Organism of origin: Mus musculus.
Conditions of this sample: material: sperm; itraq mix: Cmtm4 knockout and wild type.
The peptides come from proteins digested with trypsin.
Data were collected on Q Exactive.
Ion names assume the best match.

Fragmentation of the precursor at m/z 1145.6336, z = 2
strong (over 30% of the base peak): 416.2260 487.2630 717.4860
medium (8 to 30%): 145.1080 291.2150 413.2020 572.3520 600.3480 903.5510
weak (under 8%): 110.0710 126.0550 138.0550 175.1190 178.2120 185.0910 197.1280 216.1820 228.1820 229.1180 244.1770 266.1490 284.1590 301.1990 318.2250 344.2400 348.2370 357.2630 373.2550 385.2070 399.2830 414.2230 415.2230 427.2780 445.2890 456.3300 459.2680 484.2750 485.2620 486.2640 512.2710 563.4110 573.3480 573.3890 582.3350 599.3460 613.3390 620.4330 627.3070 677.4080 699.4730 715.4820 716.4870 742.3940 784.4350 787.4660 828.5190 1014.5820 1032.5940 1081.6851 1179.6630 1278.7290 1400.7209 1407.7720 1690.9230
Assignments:
291.22 → y1
563.41 → y2
620.43 → y3
717.49 → y4
903.55 → y6
1032.59 → y7
1179.66 → y8
1278.73 → y9
1407.77 → y10
1690.92 → y13
244.18 → b1
301.20 → b2
416.23 → b3
487.26 → b4
600.35 → b5
784.44 → b7
699.47 → y4-H2O
828.52 → y5-H2O
1014.58 → y7-H2O
582.34 → b5-H2O
216.18 → a1
459.27 → a4
572.35 → a5
185.09 → internal PS
229.12 → internal VE
266.15 → internal PSV-H2O
284.16 → internal PSV
413.20 → internal PSVE
427.28 → internal PGK[iTRAQ4plex]
512.27 → internal PSVEV
145.11 → cleaved tag
Top candidate: [iTRAQ4plex]-VGDAIPSVEVFEGEPGK[iTRAQ4plex]K[iTRAQ4plex]
Assignment confidence: 0.99
Modified residues: an iTRAQ 4-plex tag on the N-terminus, an iTRAQ 4-plex tag on K17 and an iTRAQ 4-plex tag on K18 | Formula: C95[13C]9H168N23[15N]3O31 | Bonds covered: 15 of 17 | Protein: Peroxiredoxin-5, mitochondrial (Prdx5, P99029) | Residues: 54-71 | Order not shown by the fragments: P6-S7, G13-E14